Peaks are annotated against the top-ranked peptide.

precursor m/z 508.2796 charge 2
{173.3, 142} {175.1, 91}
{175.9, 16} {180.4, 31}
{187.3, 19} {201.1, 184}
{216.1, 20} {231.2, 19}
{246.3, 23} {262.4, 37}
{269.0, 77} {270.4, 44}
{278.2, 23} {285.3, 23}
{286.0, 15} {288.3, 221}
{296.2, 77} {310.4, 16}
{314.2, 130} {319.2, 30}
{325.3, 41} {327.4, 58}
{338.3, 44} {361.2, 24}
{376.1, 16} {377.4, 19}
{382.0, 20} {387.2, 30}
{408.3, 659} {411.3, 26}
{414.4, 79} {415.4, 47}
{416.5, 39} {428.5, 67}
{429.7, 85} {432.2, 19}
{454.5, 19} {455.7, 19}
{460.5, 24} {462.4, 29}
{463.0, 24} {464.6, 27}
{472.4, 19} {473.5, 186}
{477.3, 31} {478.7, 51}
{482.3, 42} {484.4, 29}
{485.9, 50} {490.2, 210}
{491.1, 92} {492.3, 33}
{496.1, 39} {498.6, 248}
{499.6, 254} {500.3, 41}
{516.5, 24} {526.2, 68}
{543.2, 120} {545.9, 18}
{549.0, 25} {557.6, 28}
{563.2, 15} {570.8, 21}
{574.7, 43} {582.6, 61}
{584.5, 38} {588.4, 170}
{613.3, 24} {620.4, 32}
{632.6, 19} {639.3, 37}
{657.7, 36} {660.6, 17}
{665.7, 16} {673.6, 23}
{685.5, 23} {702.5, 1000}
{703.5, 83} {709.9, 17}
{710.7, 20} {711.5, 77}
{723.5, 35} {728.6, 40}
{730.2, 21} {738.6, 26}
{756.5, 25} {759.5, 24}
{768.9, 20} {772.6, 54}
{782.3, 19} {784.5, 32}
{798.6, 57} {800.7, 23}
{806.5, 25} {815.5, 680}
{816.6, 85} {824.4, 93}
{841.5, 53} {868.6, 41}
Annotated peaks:
| m/z | ion |
|---|---|
| 175.1 | y1 +R |
| 288.3 | y2 +L |
| 473.5 | y4 +GQ |
| 588.4 | y5 +D |
| 702.5 | y6 +N |
| 815.5 | y7 +I |
| 408.3 | y7²⁺ |
| 201.1 | b2 +SL |
| 314.2 | b3 +I |
| 428.5 | b4 +N |
| 543.2 | b5 +D |
| 841.5 | b8 +GQL |
| 411.3 | b4-NH3 |
| 824.4 | b8-NH3 |
| 173.3 | a2 |
| 499.6 | precursor-H2O²⁺ |
| 703.5 | y6+i |
| 816.6 | y7+i |
Candidates:
  SLINDGQLR (almost certain)
Modifications: none
Formula: C42H74N14O15
Error: -1.1 ppm
Intensity explained: 58%
Bond coverage: 6 of 8
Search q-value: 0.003
Measured neutral mass: 1014.545 Da
Order taken from the database: S1-L2, G6-Q7

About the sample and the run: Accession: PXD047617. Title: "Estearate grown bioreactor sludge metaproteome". Recorded for this sample: organism: bioreactor sludge metagenome; material: anaerobic bioreactor sludge; extract: SDS-PAGE gel fraction, trypsin digest; method: nanoLC-MS/MS, LTQ-Orbitrap. The peptides result from digestion with trypsin. The method of fragmentation was CID. Fragments were measured at unit resolution, so match them within 0.5 m/z.